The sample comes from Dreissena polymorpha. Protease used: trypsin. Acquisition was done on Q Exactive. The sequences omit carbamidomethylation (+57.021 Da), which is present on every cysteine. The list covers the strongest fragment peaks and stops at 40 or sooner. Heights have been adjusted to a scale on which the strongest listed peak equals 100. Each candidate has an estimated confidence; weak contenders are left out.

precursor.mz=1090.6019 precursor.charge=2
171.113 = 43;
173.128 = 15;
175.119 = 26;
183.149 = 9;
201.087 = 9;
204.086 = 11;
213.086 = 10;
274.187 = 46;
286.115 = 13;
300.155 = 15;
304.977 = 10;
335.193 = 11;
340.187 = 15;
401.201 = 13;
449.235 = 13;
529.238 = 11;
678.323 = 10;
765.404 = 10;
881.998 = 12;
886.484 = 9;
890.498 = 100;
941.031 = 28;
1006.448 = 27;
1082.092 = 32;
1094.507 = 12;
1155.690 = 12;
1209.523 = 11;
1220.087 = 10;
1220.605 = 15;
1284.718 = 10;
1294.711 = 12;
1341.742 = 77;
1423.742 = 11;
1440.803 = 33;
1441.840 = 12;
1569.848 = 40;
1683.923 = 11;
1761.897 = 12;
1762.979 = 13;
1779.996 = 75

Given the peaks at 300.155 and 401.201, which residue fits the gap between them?
Here the gap is 101.046, a match for threonine (T) with its residue mass of 101.048.

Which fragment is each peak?
171.113 [b(2)], 300.155 [b(3)], 335.193 [y(3)], 340.187 [internal PIE], 401.201 [b(4)], 449.235 [y(4)], 881.998 [y(16)-NH3(2+)], 886.484 [y(8)], 890.498 [y(16)(2+)], 941.031 [y(17)(2+)], 1082.092 [prec-NH3(2+)], 1155.690 [y(10)], 1284.718 [y(11)], 1294.711 [b(12)], 1341.742 [y(12)], 1440.803 [y(13)], 1569.848 [y(14)], 1762.979 [y(16)-NH3], 1779.996 [y(16)]

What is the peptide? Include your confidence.
GLETPIEVGEIRPVQINTSK [99%]

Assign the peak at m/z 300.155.
The peak at m/z 300.155 is b(3): the first 3 residues (GLE), charge 1+.